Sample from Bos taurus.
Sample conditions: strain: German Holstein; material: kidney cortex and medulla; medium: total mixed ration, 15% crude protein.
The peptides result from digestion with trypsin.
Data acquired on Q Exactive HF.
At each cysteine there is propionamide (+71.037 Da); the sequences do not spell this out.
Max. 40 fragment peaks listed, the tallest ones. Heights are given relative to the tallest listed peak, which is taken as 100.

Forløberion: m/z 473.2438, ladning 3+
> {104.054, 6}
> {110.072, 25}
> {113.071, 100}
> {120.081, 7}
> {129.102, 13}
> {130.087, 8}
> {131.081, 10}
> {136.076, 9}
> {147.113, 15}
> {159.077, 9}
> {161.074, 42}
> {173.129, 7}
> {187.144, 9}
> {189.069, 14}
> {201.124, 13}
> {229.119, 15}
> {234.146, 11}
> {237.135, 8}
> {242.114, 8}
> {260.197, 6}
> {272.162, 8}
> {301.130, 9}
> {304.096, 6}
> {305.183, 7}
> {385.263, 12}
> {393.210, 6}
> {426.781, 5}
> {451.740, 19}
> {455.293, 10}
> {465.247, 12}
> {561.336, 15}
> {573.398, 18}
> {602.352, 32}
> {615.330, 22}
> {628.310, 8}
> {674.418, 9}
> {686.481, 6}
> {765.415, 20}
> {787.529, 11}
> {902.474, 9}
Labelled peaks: 104.054 (immonium M) | 110.072 (immonium H) | 129.102 (y1-H2O) | 130.087 (y1-NH3) | 131.081 (int. AS-CO) | 136.076 (immonium Y) | 147.113 (y1) | 159.077 (int. AS) | 161.074 (a2) | 189.069 (b2) | 201.124 (y4-NH3^2+) | 229.119 (int. DL) | 234.146 (y2) | 237.135 (int. VH) | 272.162 (int. SLA) | 301.130 (int. HY) | 304.096 (b3) | 305.183 (y3) | 451.740 (y8^2+) | 465.247 (int. DLVH) | 602.352 (y6) | 615.330 (y11^2+) | 765.415 (y7) | 902.474 (y8)
Top hit: GMDLVHYPSLASK
Confidence in the match: 0.99
Elemental formula: C63H100N16O19S
Precursor mass error: +1.7 ppm
Share of listed intensity explained: 59%
Source protein: Aldehyde oxidase 1 (AOX1, P48034)
Location: 536-548
Neutral mass: 1416.710 Da